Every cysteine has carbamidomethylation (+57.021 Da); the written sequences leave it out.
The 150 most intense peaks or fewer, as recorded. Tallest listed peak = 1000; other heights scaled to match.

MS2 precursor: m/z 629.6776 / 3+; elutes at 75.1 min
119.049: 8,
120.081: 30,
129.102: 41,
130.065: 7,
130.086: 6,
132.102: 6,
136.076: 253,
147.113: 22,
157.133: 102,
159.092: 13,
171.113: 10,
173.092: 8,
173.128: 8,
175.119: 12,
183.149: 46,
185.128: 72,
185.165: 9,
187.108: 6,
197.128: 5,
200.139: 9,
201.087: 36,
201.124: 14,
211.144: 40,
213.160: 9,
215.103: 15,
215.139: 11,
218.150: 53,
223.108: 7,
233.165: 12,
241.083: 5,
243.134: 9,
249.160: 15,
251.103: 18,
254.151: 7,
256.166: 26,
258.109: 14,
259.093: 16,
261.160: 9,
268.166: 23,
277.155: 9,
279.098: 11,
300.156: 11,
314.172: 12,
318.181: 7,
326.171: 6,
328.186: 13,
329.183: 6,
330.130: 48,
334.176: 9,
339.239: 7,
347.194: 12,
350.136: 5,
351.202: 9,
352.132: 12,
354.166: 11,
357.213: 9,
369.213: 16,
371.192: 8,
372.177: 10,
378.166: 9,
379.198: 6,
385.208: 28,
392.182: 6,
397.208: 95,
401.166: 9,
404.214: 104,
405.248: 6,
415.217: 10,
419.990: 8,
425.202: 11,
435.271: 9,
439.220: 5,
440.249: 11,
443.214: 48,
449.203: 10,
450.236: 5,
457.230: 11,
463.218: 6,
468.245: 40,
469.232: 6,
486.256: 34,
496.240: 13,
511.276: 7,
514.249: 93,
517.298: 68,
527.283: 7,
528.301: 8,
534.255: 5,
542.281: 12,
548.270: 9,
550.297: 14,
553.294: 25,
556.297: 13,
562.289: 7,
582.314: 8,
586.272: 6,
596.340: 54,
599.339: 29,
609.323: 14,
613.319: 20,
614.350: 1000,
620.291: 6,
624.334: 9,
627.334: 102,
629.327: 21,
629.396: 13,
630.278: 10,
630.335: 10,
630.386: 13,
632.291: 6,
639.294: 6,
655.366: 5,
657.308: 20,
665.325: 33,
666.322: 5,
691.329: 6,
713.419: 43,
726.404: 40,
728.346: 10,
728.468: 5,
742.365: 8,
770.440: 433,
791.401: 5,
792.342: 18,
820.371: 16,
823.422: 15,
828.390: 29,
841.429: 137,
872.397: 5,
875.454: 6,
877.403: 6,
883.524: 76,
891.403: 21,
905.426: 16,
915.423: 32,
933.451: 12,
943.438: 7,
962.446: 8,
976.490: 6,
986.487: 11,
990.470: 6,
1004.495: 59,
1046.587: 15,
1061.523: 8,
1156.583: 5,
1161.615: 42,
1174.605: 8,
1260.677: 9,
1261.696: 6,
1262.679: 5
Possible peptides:
- ALAEEIVDYLGVPLGEAK	99%
Mods: none | Chemical formula: C86H139N19O28 | Calculated mass: 1886.0037 Da | Precursor error: +3.9 ppm | Bond coverage: 16 of 17 | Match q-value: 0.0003
Labelled peaks: 614.350 y6, 770.440 y8, 136.076 immonium Y, 841.429 b8, 404.214 y4, 157.133 a2, 627.334 b6, 397.208 int PLGE, 514.249 b5, 883.524 y9, 185.128 b2, 517.298 y5, 1004.495 b9, 596.340 y6-H2O, 218.150 y2, 443.214 int LAEE, 330.130 int AEE, 183.149 int PL-CO, 713.419 y7, 1161.615 y11, 129.102 y1-H2O, 211.144 int PL, 468.245 int PLGEA, 726.404 b7, 201.087 int AE, 486.256 a5, 599.339 a6, 385.208 b4, 256.166 b3, 268.166 int PLG, 147.113 y1, 251.103 int DY-CO, 259.093 int EE, 823.422 b8-H2O, 1046.587 y10, 215.103 int VD, 249.160 int YL-CO, 201.124 y2-NH3, 609.323 b6-H2O, 258.109 int GEA, 496.240 b5-H2O, 328.186 int IVD, 347.194 y3, 314.172 int LAE, 457.230 int EIVD, 354.166 int EEI-H2O, 300.156 int LGE, 986.487 b9-H2O, 279.098 int DY, 215.139 int EI-CO, 372.177 int EEI, 171.113 int LG, 449.203 int DYLG, 185.165 int IV-CO, 243.134 int EI, 200.139 y2-H2O, 334.176 int YLG, 357.213 y7^2+, 213.160 int IV, 1260.677 y12, 277.155 int YL, 378.166 int VDY, 1174.605 b11, 371.192 int LGEA, 173.092 int AE-CO, 254.151 int GVP, 130.086 y1-NH3, 329.183 y3-H2O, 392.182 int DYL, 187.108 int VD-CO, 197.128 int VP, 241.083 int EE-H2O, 1156.583 b11-H2O

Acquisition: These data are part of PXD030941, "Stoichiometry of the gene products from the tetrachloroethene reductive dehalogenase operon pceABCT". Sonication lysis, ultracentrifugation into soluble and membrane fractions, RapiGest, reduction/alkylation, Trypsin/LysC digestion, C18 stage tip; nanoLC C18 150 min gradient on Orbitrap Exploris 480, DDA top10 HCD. The enzyme used for digestion was trypsin. The data come from Orbitrap Exploris 480.